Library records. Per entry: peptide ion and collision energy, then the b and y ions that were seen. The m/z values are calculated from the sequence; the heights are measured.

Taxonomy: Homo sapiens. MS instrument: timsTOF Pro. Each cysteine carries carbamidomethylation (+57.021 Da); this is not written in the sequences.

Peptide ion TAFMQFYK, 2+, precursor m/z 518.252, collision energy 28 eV
• 457.245=59 y3
• 585.303=76 y4
• 716.344=100 y5
• 863.412=66 y6
• 934.449=54 y7

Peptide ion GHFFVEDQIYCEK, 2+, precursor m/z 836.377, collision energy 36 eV
• 342.156=100 b3
• 436.186=71 y3
• 489.224=81 b4
• 588.293=55 b5
• 599.249=66 y4
• 712.333=38 y5
• 717.336=51 b6
• 832.362=30 b7
• 840.392=21 y6
• 955.419=6 y7
• 960.421=17 b8
• 1073.505=33 b9
• 1084.462=21 y8
• 1183.530=25 y9
• 1236.568=14 b10
• 1330.598=30 y10
• 1396.599=24 b11
• 1477.667=27 y11
• 1525.642=14 b12

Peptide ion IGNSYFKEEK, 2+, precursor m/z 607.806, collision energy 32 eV
• 276.155=50 y2
• 285.156=44 b3
• 405.198=100 y3
• 533.293=65 y4
• 535.251=100 b5
• 680.361=87 y5
• 682.320=40 b6
• 810.414=41 b7
• 843.425=52 y6
• 930.457=40 y7
• 939.457=27 b8
• 1044.500=50 y8
• 1068.500=41 b9
• 1101.521=38 y9

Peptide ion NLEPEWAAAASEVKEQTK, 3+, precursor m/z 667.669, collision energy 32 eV
• 228.134=28 b2
• 357.177=46 b3
• 376.219=20 y3
• 474.753=27 y8++
• 505.262=41 y4
• 510.272=12 y9++
• 545.791=60 y10++
• 581.309=26 y11++
• 583.272=18 b5
• 616.828=39 y12++
• 633.357=13 y5
• 709.867=28 y13++
• 732.425=18 y6
• 822.915=100 y15++
• 861.468=5 y7
• 887.436=37 y16++
• 948.500=22 y8
• 1019.537=31 y9
• 1090.574=48 y10
• 1161.611=27 y11
• 1232.648=22 y12
• 1418.727=37 y13

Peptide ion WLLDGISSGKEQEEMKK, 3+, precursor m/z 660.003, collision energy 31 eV
• 300.171=39 b2
• 406.248=21 y3
• 585.303=46 b5
• 640.811=54 y11++
• 664.333=24 y5
• 697.353=22 y12++
• 725.864=48 y13++
• 783.377=44 y14++
• 786.881=70 b14++
• 839.919=63 y15++
• 852.401=100 b15++
• 896.461=68 y16++
• 916.448=55 b16++

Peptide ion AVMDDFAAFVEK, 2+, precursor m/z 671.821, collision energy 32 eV
• 375.224=53 y3
• 417.180=100 b4
• 522.292=61 y4
• 532.207=77 b5
• 593.329=58 y5
• 664.366=61 y6
• 679.276=86 b6
• 811.435=42 y7
• 926.462=35 y8
• 1041.489=82 y9
• 1172.529=94 y10

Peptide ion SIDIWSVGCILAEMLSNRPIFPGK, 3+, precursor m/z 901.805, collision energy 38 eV
• 316.150=100 b3
• 429.234=58 b4
• 464.772=32 y8++
• 615.314=14 b5
• 786.932=61 y14++
• 923.489=59 y16++
• 952.000=95 y17++
• 1001.534=12 y18++
• 1015.568=12 y9
• 1045.050=88 y19++
• 1138.090=62 y20++
• 1252.145=61 y22++
• 1259.693=55 y11

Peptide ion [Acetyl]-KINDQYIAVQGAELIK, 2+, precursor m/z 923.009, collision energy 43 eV
• 284.197=100 b2
• 398.240=58 b3
• 857.509=77 y8
• 1447.779=28 y13
• 1561.822=18 y14
• 1674.906=43 y15

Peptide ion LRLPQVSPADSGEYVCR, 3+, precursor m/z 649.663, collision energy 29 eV
• 304.698=48 b5++
• 335.150=42 y2
• 397.748=79 b7++
• 434.218=7 y3
• 446.274=18 b8++
• 480.329=60 b4
• 481.793=21 b9++
• 493.206=7 y8++
• 539.306=66 b10++
• 577.251=100 y10++
• 582.822=18 b11++
• 597.281=46 y4
• 608.388=7 b5
• 675.854=15 b13++
• 707.456=38 b6
• 726.324=58 y5
• 783.345=9 y6
• 794.488=82 b7
• 870.377=16 y7
• 962.578=43 b9
• 985.404=47 y8
• 1056.442=31 y9
• 1077.605=32 b10
• 1153.494=33 y10
• 1164.637=18 b11
• 1240.526=7 y11

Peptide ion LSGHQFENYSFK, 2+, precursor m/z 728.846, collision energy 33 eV
• 381.213=18 y3
• 395.204=40 b4
• 523.262=42 b5
• 544.277=57 y4
• 658.320=38 y5
• 670.331=32 b6
• 787.362=9 y6
• 799.373=38 b7
• 934.430=100 y7
• 1062.489=34 y8
• 1076.480=9 b9

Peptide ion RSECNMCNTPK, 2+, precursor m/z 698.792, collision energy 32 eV
• 244.166=100 y2
• 459.256=55 y4
• 619.287=14 y5
• 647.257=79 b5
• 778.297=72 b6
• 938.328=59 b7
• 1052.371=52 b8
• 1153.418=51 b9

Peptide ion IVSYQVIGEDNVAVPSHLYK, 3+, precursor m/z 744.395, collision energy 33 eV
• 300.192=45 b3
• 372.706=53 y6++
• 423.260=34 y3
• 457.758=75 y8++
• 507.293=67 y9++
• 564.314=10 y10++
• 591.314=100 b5
• 686.349=45 y12++
• 690.382=11 b6
• 714.859=75 y13++
• 744.404=68 y6
• 771.402=27 y14++
• 803.466=51 b7
• 843.472=9 y7
• 884.965=59 y16++
• 914.509=48 y8
• 966.497=52 y17++
• 989.530=20 b9
• 1010.013=47 y18++
• 1013.578=22 y9
• 1059.547=9 y19++
• 1104.557=18 b10
• 1127.621=21 y10
• 1218.600=23 b11
• 1242.648=19 y11
• 1541.796=21 y14
• 1640.864=26 y15

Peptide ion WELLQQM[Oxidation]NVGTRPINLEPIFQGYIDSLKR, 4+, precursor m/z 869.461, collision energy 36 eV
• 316.129=94 b2
• 429.213=51 b3
• 447.756=35 y7++
• 476.267=43 y8++
• 503.330=63 y4
• 540.296=100 y9++
• 542.297=39 b4
• 613.830=22 y10++
• 618.357=19 y5
• 670.356=69 b5
• 670.372=10 y11++
• 718.898=51 y12++
• 731.441=52 y6
• 798.414=34 b6
• 894.504=36 y7
• 898.959=49 b15++
• 951.526=57 y8
• 953.525=9 y16++
• 955.501=51 b16++
• 1002.052=20 y17++
• 1020.023=70 b17++
• 1059.493=20 b8
• 1068.549=45 b18++
• 1079.584=54 y9
• 1125.091=23 b19++
• 1226.653=42 y10
• 1265.693=10 y22++
• 1291.165=8 b22++
• 1372.697=25 b23++
• 1436.790=44 y12
• 1678.916=22 y14